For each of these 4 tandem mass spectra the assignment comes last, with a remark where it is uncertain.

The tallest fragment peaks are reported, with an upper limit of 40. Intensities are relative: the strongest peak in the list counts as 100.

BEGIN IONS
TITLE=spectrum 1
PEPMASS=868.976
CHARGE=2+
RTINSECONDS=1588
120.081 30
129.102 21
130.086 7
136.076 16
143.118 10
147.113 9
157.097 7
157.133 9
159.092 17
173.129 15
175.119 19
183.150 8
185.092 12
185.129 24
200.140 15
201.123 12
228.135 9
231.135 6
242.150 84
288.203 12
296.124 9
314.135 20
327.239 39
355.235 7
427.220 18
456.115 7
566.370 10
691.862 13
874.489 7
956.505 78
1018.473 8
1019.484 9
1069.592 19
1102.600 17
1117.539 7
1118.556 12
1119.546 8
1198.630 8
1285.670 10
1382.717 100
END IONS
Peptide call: LAGLPSELPEELAELR
Reliability: firm
Other contenders: none close
Explained peaks:
* 175.119 = y1 +R
* 288.203 = y2 +L
* 956.505 = y8
* 1069.592 = y9 +L
* 1198.630 = y10 +E
* 1285.670 = y11 +S
* 1382.717 = y12 +P
* 691.862 = y12++
* 185.129 = b2 +LA
* 242.150 = b3 +G
* 355.235 = b4 +L
* 157.133 = a2
* 327.239 = a4
* 157.097 = int. PS-CO
* 185.092 = int. PS
* 296.124 = int. PSE-H2O
* 314.135 = int. PSE
* 427.220 = int. LPSE

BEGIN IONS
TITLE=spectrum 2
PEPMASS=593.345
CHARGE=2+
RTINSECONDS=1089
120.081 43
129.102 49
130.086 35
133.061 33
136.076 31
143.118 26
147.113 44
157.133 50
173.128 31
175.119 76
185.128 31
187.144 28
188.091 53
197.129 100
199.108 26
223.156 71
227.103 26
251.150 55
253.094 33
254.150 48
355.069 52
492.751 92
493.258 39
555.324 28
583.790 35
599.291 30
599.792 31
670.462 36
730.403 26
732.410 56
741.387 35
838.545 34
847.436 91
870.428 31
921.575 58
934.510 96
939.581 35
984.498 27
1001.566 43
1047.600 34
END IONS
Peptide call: LAGTIQNDILK
Reliability: good
Other contenders: none close
Explained peaks:
* 147.113 = y1 +K
* 730.403 = y6
* 1001.566 = y9 +GTI
* 185.128 = b2 +LA
* 129.102 = y1-H2O
* 130.086 = y1-NH3
* 157.133 = a2

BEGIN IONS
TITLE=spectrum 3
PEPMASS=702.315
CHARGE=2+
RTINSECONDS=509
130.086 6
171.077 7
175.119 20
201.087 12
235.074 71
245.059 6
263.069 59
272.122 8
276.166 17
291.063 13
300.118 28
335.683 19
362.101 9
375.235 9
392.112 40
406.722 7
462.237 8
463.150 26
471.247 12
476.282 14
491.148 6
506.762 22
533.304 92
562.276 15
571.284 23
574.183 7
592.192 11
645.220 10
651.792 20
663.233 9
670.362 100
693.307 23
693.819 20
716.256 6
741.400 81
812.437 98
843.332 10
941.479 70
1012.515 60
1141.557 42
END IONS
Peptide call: TC[+58.0055]EAEAAHGTVTR
Reliability: good
Other contenders: none close
Explained peaks:
* 175.119 = y1 +R
* 276.166 = y2 +T
* 375.235 = y3 +V
* 476.282 = y4 +T
* 533.304 = y5 +G
* 670.362 = y6 +H
* 335.683 = y6++
* 741.400 = y7 +A
* 812.437 = y8 +A
* 406.722 = y8++
* 941.479 = y9 +E
* 471.247 = y9++
* 1012.515 = y10 +A
* 506.762 = y10++
* 1141.557 = y11 +E
* 571.284 = y11++
* 651.792 = y12++ +C[+58.0055]
* 263.069 = b2 +TC[+58.0055]
* 392.112 = b3 +E
* 463.150 = b4 +A
* 592.192 = b5 +E
* 663.233 = b6 +A
* 462.237 = y9-H2O++
* 562.276 = y11-H2O++
* 245.059 = b2-H2O
* 574.183 = b5-H2O
* 645.220 = b6-H2O
* 716.256 = b7-H2O
* 235.074 = a2
* 693.307 = precursor-H2O++
* 201.087 = int. EA
* 272.122 = int. AEA
* 291.063 = int. C[+58.0055]E
* 362.101 = int. C[+58.0055]EA
* 491.148 = int. C[+58.0055]EAE

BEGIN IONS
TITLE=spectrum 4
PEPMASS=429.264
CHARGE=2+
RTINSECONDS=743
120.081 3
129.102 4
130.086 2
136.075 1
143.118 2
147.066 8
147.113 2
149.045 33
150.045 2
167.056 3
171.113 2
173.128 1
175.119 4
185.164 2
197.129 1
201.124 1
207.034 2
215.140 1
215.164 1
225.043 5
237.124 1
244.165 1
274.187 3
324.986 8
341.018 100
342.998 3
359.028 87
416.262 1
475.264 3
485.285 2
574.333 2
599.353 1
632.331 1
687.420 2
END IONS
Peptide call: VALVTGAAR
Reliability: tentative
Other contenders: VALNTLAR (speculative)
Explained peaks, taking the likeliest candidate:
* 175.119 = y1 +R
* 475.264 = y5
* 574.333 = y6 +V
* 687.420 = y7 +L
* 171.113 = b2 +VA
* 143.118 = a2

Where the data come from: Protease: trypsin. Fragmentation by HCD; spectra measured on Q Exactive HF.